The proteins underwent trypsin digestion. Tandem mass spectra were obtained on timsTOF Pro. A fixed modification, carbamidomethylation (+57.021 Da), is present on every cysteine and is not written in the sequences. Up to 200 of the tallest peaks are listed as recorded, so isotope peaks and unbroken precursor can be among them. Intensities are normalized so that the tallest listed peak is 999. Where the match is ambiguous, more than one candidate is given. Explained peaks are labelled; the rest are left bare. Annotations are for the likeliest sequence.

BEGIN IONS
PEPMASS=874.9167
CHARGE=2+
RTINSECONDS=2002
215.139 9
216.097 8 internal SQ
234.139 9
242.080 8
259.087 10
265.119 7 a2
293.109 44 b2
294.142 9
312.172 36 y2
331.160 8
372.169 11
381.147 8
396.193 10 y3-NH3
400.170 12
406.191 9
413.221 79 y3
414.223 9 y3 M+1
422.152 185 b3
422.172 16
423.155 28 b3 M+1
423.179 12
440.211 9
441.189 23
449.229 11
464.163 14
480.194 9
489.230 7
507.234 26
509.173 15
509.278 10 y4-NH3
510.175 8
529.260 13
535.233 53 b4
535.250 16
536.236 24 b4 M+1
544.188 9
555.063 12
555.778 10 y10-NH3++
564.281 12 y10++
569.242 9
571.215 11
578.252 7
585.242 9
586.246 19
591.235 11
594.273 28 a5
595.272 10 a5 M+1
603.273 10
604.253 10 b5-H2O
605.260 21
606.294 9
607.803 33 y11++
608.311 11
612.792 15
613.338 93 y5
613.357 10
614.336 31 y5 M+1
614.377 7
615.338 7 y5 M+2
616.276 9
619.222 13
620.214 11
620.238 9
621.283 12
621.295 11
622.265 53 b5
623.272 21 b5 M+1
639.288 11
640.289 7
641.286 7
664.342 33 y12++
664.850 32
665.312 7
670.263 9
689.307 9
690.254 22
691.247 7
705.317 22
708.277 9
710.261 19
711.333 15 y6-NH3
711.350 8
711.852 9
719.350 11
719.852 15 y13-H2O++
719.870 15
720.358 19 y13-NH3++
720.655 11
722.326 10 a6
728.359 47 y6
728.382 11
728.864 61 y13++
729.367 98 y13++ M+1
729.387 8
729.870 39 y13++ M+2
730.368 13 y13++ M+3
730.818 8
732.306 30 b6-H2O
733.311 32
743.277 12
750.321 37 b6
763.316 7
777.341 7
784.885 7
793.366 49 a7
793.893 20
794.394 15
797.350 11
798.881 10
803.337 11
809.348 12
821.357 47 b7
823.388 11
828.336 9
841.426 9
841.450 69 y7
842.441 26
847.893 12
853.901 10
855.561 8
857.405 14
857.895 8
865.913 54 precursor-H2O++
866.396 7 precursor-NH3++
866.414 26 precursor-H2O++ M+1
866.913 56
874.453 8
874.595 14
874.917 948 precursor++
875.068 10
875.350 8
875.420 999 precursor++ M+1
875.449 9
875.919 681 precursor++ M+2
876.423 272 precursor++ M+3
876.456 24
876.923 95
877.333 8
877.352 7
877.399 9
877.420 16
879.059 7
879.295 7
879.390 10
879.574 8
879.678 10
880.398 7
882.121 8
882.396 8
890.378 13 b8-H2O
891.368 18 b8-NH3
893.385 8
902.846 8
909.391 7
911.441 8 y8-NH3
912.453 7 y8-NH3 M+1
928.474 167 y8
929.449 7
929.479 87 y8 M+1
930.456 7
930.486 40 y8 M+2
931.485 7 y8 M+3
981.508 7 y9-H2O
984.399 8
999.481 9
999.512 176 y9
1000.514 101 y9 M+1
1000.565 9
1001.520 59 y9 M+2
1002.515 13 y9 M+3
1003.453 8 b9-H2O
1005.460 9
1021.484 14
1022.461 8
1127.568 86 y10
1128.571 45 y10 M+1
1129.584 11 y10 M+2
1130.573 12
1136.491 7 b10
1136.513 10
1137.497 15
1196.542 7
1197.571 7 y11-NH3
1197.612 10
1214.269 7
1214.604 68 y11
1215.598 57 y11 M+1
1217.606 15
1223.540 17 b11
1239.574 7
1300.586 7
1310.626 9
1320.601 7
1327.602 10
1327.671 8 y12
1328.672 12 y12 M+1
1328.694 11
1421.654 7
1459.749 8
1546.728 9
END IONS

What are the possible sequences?
YEELSQASLDSITHR (very strong, 99%)